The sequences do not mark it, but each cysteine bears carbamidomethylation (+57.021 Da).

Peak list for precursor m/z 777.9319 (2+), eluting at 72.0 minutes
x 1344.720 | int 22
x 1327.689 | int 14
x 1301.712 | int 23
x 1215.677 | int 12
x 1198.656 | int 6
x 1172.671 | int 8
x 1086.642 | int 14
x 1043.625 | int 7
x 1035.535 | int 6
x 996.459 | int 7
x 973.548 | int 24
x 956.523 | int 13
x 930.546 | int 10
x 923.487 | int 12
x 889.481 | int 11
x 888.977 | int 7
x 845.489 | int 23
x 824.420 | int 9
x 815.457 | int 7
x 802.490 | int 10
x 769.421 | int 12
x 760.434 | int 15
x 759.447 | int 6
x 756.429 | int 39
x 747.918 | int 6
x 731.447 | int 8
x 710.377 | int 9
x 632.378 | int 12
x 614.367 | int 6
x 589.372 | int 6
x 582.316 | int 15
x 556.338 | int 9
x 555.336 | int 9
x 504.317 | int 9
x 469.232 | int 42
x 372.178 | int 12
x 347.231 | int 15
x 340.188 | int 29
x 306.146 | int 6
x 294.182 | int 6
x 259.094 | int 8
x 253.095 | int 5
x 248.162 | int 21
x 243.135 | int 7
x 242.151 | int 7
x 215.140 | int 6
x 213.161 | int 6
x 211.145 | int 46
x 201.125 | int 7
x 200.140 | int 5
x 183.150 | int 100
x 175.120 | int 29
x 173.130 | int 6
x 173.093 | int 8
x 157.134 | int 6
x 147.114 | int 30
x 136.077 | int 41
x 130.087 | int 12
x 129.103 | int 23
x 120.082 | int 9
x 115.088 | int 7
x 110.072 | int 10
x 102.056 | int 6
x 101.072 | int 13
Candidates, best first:
* PIEELQNVQ(deam)RVTK 0.50
* PIEELQNVQR(cit)VTK 0.45
Measured neutral mass: 1553.849 Da
Marked peaks (first sequence): imm. Q = 101.072, imm. E = 102.056, y1-H2O = 129.103, y1-NH3 = 130.087, y1 = 147.114, int VT-CO = 173.130, a2 = 183.150, int VT = 201.125, b2 = 211.145, int IE-CO = 215.140, int LQ = 242.151, int IE = 243.135, y2 = 248.162, int EE = 259.094, b3 = 340.188, y3 = 347.231, int IEE = 372.178, b4 = 469.232, b5 = 582.316, y5-H2O = 614.367, y5 = 632.378, b6 = 710.377, y6 = 731.447, prec-NH3 2+ = 769.421, b7 = 824.420, y7 = 845.489, b8 = 923.487, y8-NH3 = 956.523, y8 = 973.548, y9 = 1086.642, y10-NH3 = 1198.656, y10 = 1215.677, y11-NH3 = 1327.689, y11 = 1344.720

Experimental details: Species sampled: Homo sapiens. Sample conditions: material: saliva; clinical group: healthy. Digestion enzyme: trypsin. Fragmented by HCD.